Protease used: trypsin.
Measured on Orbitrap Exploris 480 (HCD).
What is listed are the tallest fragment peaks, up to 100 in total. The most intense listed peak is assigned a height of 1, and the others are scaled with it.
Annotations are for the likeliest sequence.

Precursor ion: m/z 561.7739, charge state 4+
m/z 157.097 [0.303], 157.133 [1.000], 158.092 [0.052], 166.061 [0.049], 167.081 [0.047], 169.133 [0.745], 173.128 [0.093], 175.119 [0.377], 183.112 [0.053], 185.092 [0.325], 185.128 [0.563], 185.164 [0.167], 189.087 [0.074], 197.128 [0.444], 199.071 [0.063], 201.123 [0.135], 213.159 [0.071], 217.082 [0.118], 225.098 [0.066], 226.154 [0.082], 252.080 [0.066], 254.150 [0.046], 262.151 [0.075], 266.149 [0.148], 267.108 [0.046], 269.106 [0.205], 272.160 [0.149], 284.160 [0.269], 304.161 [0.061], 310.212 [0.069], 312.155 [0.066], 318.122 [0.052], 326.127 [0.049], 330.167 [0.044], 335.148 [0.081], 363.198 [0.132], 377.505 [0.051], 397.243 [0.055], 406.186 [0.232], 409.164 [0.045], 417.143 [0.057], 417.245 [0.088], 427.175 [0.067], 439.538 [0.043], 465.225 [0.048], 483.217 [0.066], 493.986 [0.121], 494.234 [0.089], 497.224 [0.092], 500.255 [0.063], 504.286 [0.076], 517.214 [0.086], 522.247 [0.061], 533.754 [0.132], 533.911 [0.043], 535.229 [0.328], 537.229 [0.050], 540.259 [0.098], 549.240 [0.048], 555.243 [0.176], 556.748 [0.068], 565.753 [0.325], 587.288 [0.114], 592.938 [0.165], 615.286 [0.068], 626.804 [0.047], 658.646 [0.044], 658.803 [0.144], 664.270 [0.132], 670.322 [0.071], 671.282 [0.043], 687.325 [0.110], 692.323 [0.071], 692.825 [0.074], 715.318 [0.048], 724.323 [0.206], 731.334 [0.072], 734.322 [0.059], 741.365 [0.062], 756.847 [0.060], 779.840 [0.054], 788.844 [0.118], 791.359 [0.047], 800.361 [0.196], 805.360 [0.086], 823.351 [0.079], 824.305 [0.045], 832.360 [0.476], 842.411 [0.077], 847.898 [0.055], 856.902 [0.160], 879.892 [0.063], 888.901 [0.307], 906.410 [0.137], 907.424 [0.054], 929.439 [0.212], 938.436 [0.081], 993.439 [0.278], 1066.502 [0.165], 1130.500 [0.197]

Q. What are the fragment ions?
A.
157.097,SP-CO internal
157.133,a2
158.092,y1-NH3
167.081,SP-H2O internal
169.133,PV-CO internal
173.128,LS-CO internal
175.119,y1
183.112,LS-H2O internal
185.092,SP internal
185.128,b2
185.164,VL-CO internal
189.087,ST internal
197.128,PV internal
199.071,SE-H2O internal
201.123,LS internal
213.159,VL internal
217.082,SE internal
225.098,HS internal
254.150,b3-H2O
262.151,y2
266.149,SPV-H2O internal
272.160,b3
284.160,SPV internal
310.212,PVL internal
312.155,LSE-H2O internal
330.167,LSE internal
363.198,y3
377.505,y10+++
397.243,LSPV internal
439.538,y12+++
465.225,y9-CH4SO++
483.217,y13+++
493.986,y18++++
494.234,y18++++ 13C
497.224,y9++
500.255,y4
533.754,y10-CH4SO++
555.243,y15+++
556.748,y10-H2O++
565.753,y10++
587.288,y5
592.938,y16+++
615.286,y11++
626.804,y12-CH4SO++
658.803,y12++
670.322,y6-CH4SO
687.325,y19+++
692.323,y13-CH4SO++
692.825,y13-CH4SO++ 13C
715.318,y13-H2O++
724.323,y13++
734.322,y6
741.365,y7-CH4SO
756.847,y14-CH4SO++
779.840,y14-H2O++
788.844,y14++
800.361,y15-CH4SO++
805.360,y7
823.351,y15-H2O++
832.360,y15++
842.411,y8-CH4SO
856.902,y16-CH4SO++
879.892,y16-H2O++
888.901,y16++
906.410,y8
929.439,y17-H2O++
938.436,y17++
993.439,y9
1066.502,y10-CH4SO
1130.500,y10

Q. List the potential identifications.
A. ALSPVLSEMSVHSTAM[+15.9949]SHTSR
P(correct): 99%
Other contenders: nothing close